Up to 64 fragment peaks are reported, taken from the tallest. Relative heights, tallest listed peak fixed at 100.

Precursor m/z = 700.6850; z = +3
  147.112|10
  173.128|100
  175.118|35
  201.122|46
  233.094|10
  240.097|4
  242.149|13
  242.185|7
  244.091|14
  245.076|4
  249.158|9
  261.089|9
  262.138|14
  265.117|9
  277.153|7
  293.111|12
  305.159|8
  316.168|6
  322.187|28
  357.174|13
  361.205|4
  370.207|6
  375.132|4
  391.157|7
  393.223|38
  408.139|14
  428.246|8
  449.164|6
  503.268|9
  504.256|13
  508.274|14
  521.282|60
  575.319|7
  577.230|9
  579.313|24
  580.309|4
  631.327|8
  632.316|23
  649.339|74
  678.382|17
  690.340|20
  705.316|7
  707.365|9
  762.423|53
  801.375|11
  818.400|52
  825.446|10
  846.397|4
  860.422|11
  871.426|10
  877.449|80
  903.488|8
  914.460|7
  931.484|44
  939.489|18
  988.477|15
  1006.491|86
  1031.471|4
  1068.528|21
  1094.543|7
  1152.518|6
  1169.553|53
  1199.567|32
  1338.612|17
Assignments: {"y1": 175.118, "y2": 322.187, "y3": 393.223, "y4": 521.282, "y5": 649.339, "y6": 762.423, "y7": 877.449, "y8": 1006.491, "y9": 1169.553, "b2": 242.185, "b4": 428.246, "b5": 575.319, "b6": 690.340, "b7": 818.400, "b8": 931.484, "b9": 1094.543, "b11": 1338.612, "y2-NH3": 305.159, "y4-H2O": 503.268, "y4-NH3": 504.256, "y5-NH3": 632.316, "y7-NH3": 860.422, "y8-H2O": 988.477, "y9-NH3": 1152.518, "b7-NH3": 801.375, "b8-NH3": 914.460, "a8": 903.488, "internal-QL": 242.149, "internal-DQ": 244.091, "internal-ED": 245.076, "internal-LY-CO": 249.158, "internal-YE-CO": 265.117, "internal-LY": 277.153, "internal-YE": 293.111, "internal-DQL": 357.174, "internal-LQQ": 370.207, "internal-FDQ": 391.157, "internal-YED": 408.139, "internal-ADFD": 449.164}
Proposed peptides: {"IKADFDQLYEDLQQAFR": "firm"}
PTMs: none
Elemental formula: C95H142N24O30
Calculated mass: 2099.0324 Da
Matched intensity: 69%
Backbone bonds with an ion: 14 of 16
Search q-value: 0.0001
Protein match: V-type proton ATPase catalytic subunit A (VhaA, O16109)
Location: 594-610
Protein's organism: Aedes aegypti

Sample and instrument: The study covers Aedes aegypti and Dengue virus. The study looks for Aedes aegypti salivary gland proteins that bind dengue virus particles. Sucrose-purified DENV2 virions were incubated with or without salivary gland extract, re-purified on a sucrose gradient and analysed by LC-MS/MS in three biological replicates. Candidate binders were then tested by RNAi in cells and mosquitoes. DENV2 virions grown in C6/36 cells, sucrose-gradient purified, incubated 1 h at 30 °C with or without salivary gland extract, re-purified, heat inactivated, precipitated, trypsin digested; LC-MS/MS on Orbitrap; Mascot/Scaffold search. Protease for the digest: trypsin.